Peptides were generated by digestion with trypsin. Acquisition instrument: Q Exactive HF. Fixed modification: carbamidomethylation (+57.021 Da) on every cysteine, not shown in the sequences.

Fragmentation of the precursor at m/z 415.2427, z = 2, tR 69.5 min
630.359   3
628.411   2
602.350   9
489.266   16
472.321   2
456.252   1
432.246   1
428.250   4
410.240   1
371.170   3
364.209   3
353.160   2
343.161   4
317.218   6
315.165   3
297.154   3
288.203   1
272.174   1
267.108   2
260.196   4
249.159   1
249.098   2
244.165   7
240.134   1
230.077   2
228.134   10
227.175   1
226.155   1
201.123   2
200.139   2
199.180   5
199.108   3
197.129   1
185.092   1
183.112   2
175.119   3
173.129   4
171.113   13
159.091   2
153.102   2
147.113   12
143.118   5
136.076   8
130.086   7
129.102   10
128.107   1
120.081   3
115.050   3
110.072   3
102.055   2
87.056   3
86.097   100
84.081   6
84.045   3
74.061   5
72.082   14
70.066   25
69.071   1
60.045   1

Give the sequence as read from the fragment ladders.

The neutral mass of the precursor (m/z 415.2427, 2+) is 828.471 Da.

Reading from the C-terminal end, the y series starts at water plus a proton (19.018):
y1 147.113: +128.095 = K
y2 260.196: +113.083 = L/I
y3 317.218: +57.022 = G
y4 432.246: +115.028 = D
y5 489.266: +57.020 = G
y6 602.350: +113.084 = L/I
Intact peptide (MH+) less the final y ion: 227.13 = a mass that would fit A + R, or L/I + N, or Q + V

b ions read from the N-terminal end; the starting point is a proton (1.007):
b? 115.050: +114.043 = maybe N, or G + G
b? 228.134: +113.084 = L/I

Result: <114.043>LLGDGLK, incomplete where a mass is shown. Any L could be I.

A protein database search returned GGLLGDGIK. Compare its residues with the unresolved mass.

The gap of 114.043 is GG, calculated 114.043.
Its calculated mass is 828.471 Da, and the precursor gives 828.471.

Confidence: 0.99
Explained peaks: 86.097 is imm L/I; 489.266 is y5; 171.113 is internal-GL; 147.113 is y1; 228.134 is b3; 129.102 is y1-18; 602.350 is y6; 130.086 is y1-17; 317.218 is y3; 84.081 is imm K-17; 143.118 is internal-GL-28; 199.180 is internal-LL-28; 260.196 is y2; 343.161 is internal-LGDG; 87.056 is a2; 115.050 is b2; 230.077 is internal-GDG; 200.139 is a3; 432.246 is y4; 227.175 is internal-LL